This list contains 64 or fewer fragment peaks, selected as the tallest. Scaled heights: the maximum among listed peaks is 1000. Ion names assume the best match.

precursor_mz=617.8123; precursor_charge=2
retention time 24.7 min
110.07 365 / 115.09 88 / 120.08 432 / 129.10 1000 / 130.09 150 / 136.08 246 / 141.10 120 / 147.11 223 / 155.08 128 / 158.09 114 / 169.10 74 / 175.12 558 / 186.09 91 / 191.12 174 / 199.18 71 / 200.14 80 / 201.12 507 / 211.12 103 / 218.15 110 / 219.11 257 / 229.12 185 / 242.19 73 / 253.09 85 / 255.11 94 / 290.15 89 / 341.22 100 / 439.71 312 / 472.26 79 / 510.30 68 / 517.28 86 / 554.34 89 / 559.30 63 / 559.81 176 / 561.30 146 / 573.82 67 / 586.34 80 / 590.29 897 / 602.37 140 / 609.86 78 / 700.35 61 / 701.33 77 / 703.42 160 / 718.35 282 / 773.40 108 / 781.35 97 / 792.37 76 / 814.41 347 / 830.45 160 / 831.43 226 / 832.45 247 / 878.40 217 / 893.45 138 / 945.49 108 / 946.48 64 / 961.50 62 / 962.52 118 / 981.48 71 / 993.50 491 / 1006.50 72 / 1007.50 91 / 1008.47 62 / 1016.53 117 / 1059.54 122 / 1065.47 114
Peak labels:
120.08 F immonium
158.09 y1-NH3
175.12 y1
191.12 a2
219.11 b2
290.15 b3
517.28 b5
590.29 y6
700.35 y7-H2O
718.35 y7
814.41 y8-NH3
831.43 y8
945.49 y9
Ranking:
- FAANLQPSSSGR 0.99
Molecular formula: C52H83N17O18
Calculated monoisotopic mass: 1233.6102 Da
Precursor mass error: -0.1 ppm
Cleavages seen: 6 of 11
Order not fixed by the main ion series: F1-A2, P7-G11

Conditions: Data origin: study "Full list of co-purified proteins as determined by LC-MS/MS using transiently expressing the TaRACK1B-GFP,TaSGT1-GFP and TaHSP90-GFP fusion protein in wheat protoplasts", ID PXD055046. The sample analysed here came from Triticum aestivum. Experimental condition: material: protoplasts; genotype: transient expression of TaSGT1-GFP; treatment: bait TaSGT1-GFP; time: 16 h after transfection; extract: immunoprecipitation eluate. The proteins had been digested by trypsin. The fragmentation method was HCD.